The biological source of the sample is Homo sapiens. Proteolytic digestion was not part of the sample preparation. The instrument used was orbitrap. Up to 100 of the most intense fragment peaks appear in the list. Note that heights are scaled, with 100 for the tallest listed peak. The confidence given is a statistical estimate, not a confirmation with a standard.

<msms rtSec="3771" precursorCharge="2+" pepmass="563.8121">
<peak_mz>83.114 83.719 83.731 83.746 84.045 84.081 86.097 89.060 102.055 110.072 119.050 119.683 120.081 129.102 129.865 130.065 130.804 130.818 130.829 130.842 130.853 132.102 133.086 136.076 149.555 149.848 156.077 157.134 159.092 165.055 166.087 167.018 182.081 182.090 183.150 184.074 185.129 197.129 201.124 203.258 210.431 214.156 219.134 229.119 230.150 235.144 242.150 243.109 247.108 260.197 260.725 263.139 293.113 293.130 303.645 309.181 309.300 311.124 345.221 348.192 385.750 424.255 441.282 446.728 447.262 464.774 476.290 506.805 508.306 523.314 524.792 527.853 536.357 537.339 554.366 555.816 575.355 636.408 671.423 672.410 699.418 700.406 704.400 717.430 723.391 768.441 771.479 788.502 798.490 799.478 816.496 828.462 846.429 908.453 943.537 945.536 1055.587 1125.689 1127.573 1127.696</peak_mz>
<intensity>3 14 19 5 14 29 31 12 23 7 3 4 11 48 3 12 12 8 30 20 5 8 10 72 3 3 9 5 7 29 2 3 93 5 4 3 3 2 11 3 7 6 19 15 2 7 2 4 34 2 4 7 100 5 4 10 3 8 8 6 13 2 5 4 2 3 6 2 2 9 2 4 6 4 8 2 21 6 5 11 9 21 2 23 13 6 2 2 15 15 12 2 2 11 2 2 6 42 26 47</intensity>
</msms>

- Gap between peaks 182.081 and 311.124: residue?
  The two peaks differ by 129.043; this matches glutamate (E), residue mass 129.043.

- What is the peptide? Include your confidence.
    QLKAIYVEY - 0.99

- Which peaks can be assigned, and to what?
  293.113 y2-H2O; 182.081 y1; 136.076 immonium Y; 86.097 immonium L/I; 84.081 immonium K-NH3; 102.055 immonium E; 717.430 b6; 700.406 b6-NH3; 798.490 b7-H2O; 799.478 b7-NH3; 84.045 immonium E-H2O; 816.496 b7; 699.418 b6-H2O; 311.124 y2; 554.366 b5; 476.290 internal-KAIY; 348.192 internal-AIY; 536.357 b5-H2O; 214.156 a2; 441.282 b4; 537.339 b5-NH3; 788.502 a7; 945.536 b8; 447.262 internal-AIYV; 242.150 b2; 424.255 b4-NH3